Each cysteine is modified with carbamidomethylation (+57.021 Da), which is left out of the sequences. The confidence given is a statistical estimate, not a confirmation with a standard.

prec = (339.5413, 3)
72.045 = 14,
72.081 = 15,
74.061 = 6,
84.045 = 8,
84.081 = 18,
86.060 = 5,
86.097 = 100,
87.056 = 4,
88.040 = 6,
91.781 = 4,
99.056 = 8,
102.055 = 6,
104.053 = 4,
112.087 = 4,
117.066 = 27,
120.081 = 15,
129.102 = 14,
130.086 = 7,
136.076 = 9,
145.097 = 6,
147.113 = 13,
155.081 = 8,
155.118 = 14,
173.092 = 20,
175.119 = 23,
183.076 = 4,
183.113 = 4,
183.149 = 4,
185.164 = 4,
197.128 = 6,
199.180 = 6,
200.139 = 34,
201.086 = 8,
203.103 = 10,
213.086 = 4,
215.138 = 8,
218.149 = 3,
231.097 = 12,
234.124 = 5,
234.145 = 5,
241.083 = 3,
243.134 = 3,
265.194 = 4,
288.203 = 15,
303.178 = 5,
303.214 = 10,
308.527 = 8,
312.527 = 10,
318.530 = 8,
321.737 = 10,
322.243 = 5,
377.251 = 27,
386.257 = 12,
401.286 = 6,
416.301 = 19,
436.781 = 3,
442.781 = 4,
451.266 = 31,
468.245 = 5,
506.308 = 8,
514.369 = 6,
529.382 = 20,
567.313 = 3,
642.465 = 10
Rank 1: DTASLLKIR, fairly high
Calculated monoisotopic mass: 1015.6026 Da
Mass error: -0.5 ppm
Bond coverage: 5 of 8
Labelled peaks: 175.119 [y1], 288.203 [y2], 416.301 [y3], 529.382 [y4], 265.194 [y4 2+], 642.465 [y5], 321.737 [y5 2+], 200.139 [y3-NH3 2+], 442.781 [y8-NH3 2+], 88.040 [a1], 74.061 [T immonium], 84.081 [K-NH3 immonium], 86.097 [L/I immonium], 112.087 [R-NH3 immonium]

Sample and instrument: organism=Mus musculus. The protein sample was treated with trypsin for digestion. Fragmentation: HCD; instrument: Q Exactive.